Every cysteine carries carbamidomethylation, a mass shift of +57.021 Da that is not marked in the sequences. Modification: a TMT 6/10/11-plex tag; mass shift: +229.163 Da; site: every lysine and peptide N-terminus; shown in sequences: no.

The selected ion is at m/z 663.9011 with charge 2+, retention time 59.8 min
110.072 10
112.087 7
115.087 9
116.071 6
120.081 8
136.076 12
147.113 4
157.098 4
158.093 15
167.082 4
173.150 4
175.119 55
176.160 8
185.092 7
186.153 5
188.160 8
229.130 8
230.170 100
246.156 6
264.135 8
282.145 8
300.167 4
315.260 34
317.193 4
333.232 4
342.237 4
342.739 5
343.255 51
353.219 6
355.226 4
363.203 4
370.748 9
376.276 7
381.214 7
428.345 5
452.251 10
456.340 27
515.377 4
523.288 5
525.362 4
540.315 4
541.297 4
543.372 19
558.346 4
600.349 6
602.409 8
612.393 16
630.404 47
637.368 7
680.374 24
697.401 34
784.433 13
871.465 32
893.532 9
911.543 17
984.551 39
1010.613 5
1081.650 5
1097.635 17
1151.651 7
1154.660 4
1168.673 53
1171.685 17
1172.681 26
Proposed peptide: LLSSPPSVAAR
Reliability: confident
Theoretical neutral mass: 1325.7870 Da; Precursor mass error: +0.5 ppm; Matched intensity: 71%; Cleavages seen: 9 of 10; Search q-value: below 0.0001; Protein: Mitochondrial-processing peptidase subunit alpha (Mppa, Q7K3W2); Position in protein: 514-524; Measured neutral mass: 1325.788 Da
Interpreted peaks:
110.072 10 unknown
112.087 7 imm(R-NH3)
115.087 9 unknown
116.071 6 unknown
120.081 8 unknown
136.076 12 unknown
147.113 4 unknown
157.098 4 SP-CO internal
158.093 15 y1-NH3
167.082 4 SP-H2O internal
173.150 4 unknown
175.119 55 y1
176.160 8 unknown
185.092 7 SP internal
186.153 5 unknown
188.160 8 unknown
229.130 8 y2-NH3
230.170 100 intact tag
246.156 6 y2
264.135 8 SPP-H2O internal
282.145 8 SPP internal
300.167 4 y3-NH3
315.260 34 a1
317.193 4 y3
333.232 4 unknown
342.237 4 unknown
342.739 5 unknown
343.255 51 b1
353.219 6 unknown
355.226 4 unknown
363.203 4 unknown
370.748 9 unknown
376.276 7 unknown
381.214 7 PPSV internal
428.345 5 a2
452.251 10 PPSVA internal
456.340 27 b2
515.377 4 a3
523.288 5 PPSVAA internal
525.362 4 b3-H2O
540.315 4 unknown
541.297 4 unknown
543.372 19 b3
558.346 4 unknown
600.349 6 y6
602.409 8 a4
612.393 16 b4-H2O
630.404 47 b4
637.368 7 unknown
680.374 24 y7-NH3
697.401 34 y7
784.433 13 y8
871.465 32 y9
893.532 9 b7-H2O
911.543 17 b7
984.551 39 y10
1010.613 5 b8
1081.650 5 b9
1097.635 17 unknown
1151.651 7 unknown
1154.660 4 unknown
1168.673 53 unknown
1171.685 17 unknown
1172.681 26 unknown

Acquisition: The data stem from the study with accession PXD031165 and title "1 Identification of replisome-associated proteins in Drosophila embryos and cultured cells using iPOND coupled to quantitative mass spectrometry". The sample was sourced from Drosophila melanogaster. EdU pulse (about 10 min) or thymidine chase (30 min), formaldehyde fixation, click biotinylation, streptavidin capture; trypsin digestion, TMT10plex labelling, MudPIT LC-MS/MS on Exploris 480 (embryos) or Q Exactive HF (S2 cells), Proteome Discoverer search results. Sample conditions: extract: iPOND streptavidin pull-down of EdU-labelled nascent chromatin; multiplexed conditions: EdU pulse and thymidine chase replicates. The proteins underwent trypsin digestion. Spectra were acquired by HCD fragmentation.